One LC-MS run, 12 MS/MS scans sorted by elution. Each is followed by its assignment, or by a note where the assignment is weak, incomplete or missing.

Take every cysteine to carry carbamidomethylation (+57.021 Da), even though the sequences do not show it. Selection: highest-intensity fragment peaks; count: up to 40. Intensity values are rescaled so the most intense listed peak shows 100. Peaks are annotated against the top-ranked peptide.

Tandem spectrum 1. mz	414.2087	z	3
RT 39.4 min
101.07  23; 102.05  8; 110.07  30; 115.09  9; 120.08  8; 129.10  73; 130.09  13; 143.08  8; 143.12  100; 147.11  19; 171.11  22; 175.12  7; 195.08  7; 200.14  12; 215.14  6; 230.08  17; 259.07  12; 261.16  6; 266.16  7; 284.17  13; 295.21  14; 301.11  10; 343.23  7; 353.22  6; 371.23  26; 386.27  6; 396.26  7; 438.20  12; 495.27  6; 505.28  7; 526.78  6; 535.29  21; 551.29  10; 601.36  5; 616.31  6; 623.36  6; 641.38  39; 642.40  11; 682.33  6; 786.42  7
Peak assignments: 147.11 y1, 284.17 y2, 171.11 b2, 129.10 y1-H2O, 130.09 y1-NH3, 266.16 y2-H2O, 143.12 a2, 110.07 imm(H)
Best match: AVIGDNCNIHK
Probability: 35%
Other possibilities: (ac)-M(ox)KIECFINK, probability 30%
Another sequence also explains some of the peaks.

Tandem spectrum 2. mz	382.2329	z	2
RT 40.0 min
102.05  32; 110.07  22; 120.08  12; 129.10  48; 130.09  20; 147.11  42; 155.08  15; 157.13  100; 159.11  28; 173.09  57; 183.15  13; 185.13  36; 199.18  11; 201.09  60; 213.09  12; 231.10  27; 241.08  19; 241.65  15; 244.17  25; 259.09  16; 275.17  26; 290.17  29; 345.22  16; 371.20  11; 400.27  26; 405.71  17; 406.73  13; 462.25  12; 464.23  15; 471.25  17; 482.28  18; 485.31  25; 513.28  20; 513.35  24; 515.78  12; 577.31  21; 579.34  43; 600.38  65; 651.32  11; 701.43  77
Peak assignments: 345.22 y3, 482.28 y4, 241.65 y4^2, 579.34 y5, 290.17 y5^2, 185.13 b2, 157.13 a2, 110.07 imm(H)
Best match: IAPHGIR
Probability: 15%
Other possibilities: LAPHGIR, probability 15%
The I/L forms fit the peaks equally well.

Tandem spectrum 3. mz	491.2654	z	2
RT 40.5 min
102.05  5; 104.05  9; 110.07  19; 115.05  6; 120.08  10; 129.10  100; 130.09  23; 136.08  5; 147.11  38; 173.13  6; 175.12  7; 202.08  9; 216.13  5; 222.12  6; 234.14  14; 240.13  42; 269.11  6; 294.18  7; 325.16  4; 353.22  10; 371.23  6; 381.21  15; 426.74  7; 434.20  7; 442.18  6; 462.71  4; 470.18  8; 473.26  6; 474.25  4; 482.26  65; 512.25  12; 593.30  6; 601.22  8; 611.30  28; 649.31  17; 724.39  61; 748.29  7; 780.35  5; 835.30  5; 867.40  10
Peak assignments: 147.11 y1, 294.18 y2, 381.21 y3, 482.26 y4, 611.30 y5, 724.39 y6, 426.74 y7^2, 371.23 b3, 129.10 y1-H2O, 130.09 y1-NH3, 593.30 y5-H2O, 240.13 b2-H2O, 353.22 b3-H2O, 102.05 a1, 120.08 imm(F)
Best match: EKLETSFK
Probability: 99%
Likely also present: GGSMHMFSK (2+, m/z 491.22): 115.05 b2, 202.08 b3, 234.14 y2, 470.18 b5, 512.25 y4, 601.22 b6, 649.31 y5, 748.29 b7, 780.35 y6

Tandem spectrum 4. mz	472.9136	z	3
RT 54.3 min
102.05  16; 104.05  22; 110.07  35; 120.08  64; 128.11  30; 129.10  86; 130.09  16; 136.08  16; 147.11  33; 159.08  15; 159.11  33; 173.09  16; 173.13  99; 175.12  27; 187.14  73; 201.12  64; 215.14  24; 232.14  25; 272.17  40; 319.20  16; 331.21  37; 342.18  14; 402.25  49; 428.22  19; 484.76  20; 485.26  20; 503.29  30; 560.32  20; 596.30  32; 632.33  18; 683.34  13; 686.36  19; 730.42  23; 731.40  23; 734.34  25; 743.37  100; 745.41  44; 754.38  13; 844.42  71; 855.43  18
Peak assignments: no assignments
Best match: none found

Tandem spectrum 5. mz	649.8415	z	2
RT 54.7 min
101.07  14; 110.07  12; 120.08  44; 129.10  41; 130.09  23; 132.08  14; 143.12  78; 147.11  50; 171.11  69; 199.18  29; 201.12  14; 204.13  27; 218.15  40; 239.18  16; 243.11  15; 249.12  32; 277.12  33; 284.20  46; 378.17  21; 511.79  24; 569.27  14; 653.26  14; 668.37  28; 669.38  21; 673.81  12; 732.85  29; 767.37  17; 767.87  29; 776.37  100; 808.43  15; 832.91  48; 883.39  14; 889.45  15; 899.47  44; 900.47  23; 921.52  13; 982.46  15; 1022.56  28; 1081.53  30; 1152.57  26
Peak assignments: no assignments
Best match: unknown

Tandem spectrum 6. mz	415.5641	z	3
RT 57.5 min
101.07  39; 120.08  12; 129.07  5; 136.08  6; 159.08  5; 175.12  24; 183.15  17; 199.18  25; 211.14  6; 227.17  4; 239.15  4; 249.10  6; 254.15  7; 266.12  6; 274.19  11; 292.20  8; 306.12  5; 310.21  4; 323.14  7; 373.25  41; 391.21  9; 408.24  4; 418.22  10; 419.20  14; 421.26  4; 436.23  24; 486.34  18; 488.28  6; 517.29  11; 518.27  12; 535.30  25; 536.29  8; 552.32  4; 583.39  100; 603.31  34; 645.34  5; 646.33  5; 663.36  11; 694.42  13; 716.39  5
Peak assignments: 175.12 y1, 274.19 y2, 421.26 y3, 536.29 y4, 518.27 y4-H2O, 646.33 y5-H2O, 239.15 b2-NH3, 120.08 b2-NH3^2, 101.07 imm(Q)
Best match: VRPIDQDFVR
Probability: 80%
Likely also present: QHGIVQPIVVR (3+, m/z 415.92): 266.12 b2, 373.25 y3, 436.23 b4, 486.34 y4, 535.30 b5, 583.39 y5, 663.36 b6

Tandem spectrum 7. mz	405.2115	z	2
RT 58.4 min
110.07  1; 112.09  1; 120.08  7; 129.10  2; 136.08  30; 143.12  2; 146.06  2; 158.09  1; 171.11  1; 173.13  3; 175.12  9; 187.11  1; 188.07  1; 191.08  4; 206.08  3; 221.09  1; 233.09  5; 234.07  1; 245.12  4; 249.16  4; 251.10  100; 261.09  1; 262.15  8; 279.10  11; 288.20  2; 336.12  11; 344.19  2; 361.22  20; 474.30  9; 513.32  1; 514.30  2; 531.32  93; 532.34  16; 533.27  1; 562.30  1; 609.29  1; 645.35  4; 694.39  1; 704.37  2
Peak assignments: 175.12 y1, 262.15 y2, 361.22 y3, 474.30 y4, 531.32 y5, 694.39 y6, 279.10 b2, 336.12 b3, 158.09 y1-NH3, 245.12 y2-NH3, 344.19 y3-NH3, 513.32 y5-H2O, 514.30 y5-NH3, 261.09 b2-H2O, 251.10 a2, 143.12 int(GL-CO), 171.11 int(GL), 187.11 int(VS), 221.09 int(YG), 112.09 imm(R-NH3), 136.08 imm(Y)
Best match: DYGLVSR
Probability: 95%

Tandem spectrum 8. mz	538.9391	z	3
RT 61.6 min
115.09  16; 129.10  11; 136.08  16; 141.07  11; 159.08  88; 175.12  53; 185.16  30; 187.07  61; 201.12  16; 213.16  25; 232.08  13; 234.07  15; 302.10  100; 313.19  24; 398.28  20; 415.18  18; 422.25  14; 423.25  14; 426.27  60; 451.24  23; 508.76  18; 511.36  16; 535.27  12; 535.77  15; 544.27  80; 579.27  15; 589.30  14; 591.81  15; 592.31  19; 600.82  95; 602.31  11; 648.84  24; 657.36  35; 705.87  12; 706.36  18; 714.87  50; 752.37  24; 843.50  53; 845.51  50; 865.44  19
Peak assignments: 175.12 y1, 451.24 y7^2, 508.76 y8^2, 544.27 y9^2, 600.82 y10^2, 657.36 y11^2, 714.87 y12^2, 187.07 b2, 302.10 b3, 415.18 b4, 535.27 y9-H2O^2, 535.77 y9-NH3^2, 591.81 y10-H2O^2, 592.31 y10-NH3^2, 648.84 y11-NH3^2, 705.87 y12-H2O^2, 706.36 y12-NH3^2, 159.08 a2
Best match: DADLLADEMRPGRR
Probability: 99%

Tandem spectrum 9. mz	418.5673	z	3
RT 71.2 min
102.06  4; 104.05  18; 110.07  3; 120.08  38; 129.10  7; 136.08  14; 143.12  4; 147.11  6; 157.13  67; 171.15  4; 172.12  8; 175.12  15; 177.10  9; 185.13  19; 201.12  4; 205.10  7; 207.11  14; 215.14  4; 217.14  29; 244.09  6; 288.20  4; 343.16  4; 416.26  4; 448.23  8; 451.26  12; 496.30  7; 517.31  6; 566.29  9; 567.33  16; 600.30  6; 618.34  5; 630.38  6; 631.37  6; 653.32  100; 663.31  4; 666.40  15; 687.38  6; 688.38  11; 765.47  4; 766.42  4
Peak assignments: no assignments
Best match: unassigned

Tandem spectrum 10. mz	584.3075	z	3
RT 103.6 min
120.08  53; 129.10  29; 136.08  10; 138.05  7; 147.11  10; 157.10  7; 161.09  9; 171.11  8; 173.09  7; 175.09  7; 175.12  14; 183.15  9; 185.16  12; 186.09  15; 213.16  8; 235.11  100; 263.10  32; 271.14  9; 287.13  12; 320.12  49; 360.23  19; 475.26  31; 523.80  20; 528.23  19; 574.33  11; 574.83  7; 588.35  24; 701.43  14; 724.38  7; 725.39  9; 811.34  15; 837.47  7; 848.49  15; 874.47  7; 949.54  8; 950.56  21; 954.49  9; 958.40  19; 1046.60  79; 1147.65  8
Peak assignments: no assignments
Best match: not identified

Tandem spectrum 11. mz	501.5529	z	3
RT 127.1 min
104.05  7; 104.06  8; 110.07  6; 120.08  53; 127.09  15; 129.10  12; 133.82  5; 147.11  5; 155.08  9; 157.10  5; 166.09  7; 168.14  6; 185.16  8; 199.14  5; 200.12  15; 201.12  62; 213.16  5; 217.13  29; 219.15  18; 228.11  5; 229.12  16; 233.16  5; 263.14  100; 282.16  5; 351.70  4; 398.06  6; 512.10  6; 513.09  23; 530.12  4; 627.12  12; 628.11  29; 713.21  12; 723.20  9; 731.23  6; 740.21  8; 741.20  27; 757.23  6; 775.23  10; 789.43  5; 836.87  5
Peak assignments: no assignments
Best match: no confident match

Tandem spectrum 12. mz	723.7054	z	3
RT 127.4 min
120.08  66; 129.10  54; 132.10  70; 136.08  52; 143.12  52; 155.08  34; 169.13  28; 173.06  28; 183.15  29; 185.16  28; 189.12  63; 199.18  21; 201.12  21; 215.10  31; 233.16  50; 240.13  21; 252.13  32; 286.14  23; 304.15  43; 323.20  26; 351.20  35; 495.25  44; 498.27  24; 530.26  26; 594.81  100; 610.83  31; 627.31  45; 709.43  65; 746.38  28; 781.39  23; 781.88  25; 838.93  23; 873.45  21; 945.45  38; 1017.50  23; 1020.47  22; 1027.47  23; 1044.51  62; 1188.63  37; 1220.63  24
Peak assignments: no assignments
Best match: not identified
Some peaks fit a peptide that may have been co-isolated: GPPVFEGFNVVDGI (2+, m/z 723.87): 132.10 y1, 155.08 b2, 189.12 y2, 252.13 b3, 304.15 y3, 351.20 b4, 627.31 b6, 945.45 b9

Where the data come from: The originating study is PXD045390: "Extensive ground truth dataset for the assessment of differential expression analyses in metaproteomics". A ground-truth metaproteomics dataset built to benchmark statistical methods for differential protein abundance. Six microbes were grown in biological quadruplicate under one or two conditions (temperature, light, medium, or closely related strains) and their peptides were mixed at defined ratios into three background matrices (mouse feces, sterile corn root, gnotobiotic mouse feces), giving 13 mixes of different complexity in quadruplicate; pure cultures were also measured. Proteins were digested with trypsin. Instrument: Orbitrap Exploris 480, HCD.